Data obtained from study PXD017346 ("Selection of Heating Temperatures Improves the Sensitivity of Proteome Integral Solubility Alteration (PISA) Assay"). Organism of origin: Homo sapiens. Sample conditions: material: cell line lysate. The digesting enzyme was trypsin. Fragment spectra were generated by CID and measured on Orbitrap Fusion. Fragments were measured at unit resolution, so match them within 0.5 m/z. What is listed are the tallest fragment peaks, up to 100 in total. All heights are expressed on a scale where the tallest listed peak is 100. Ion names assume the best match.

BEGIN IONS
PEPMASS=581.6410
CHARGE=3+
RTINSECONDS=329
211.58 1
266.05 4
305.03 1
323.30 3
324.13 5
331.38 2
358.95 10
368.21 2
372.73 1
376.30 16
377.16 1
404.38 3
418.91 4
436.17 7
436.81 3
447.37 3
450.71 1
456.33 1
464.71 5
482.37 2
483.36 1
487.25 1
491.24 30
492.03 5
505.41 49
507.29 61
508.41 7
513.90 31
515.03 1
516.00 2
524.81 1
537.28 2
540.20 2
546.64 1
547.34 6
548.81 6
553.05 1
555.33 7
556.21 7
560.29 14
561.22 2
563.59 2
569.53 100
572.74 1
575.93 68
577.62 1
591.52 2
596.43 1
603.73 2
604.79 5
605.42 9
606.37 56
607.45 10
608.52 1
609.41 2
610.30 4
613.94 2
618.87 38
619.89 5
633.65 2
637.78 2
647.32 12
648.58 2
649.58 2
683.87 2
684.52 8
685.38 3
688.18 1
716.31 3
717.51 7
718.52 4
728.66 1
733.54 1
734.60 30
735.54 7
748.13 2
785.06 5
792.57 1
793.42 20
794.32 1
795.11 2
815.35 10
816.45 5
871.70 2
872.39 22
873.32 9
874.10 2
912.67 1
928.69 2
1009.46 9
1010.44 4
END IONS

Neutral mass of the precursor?
In daltons, 1741.901, from (m/z − 1.00728) × 3.

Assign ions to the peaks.
376.30 y1; 507.29 y2; 606.37 y3; 734.60 y4; 464.71 y6²⁺; 548.81 y8²⁺; 647.32 b3; 815.35 b5; 872.39 b6; 1009.46 b7; 505.41 b7²⁺; 569.53 b8²⁺; 618.87 b9²⁺; 560.29 b8-H2O²⁺; 575.93 precursor-H2O³⁺; 377.16 y1+i; 508.41 y2+i; 607.45 y3+i; 735.54 y4+i; 816.45 b5+i; 873.32 b6+i; 1010.44 b7+i

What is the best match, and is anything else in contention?
[+229.1629]-EQC[+57.0215]PAGHQVMK[+229.1629]
Reliability: 99%

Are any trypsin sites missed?
No missed cleavages.

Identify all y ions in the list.
y1, y2, y3, y4, y6 and y8.

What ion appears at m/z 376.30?
The signal at m/z 376.30 is annotated y1: the last residue (K), charge 1+.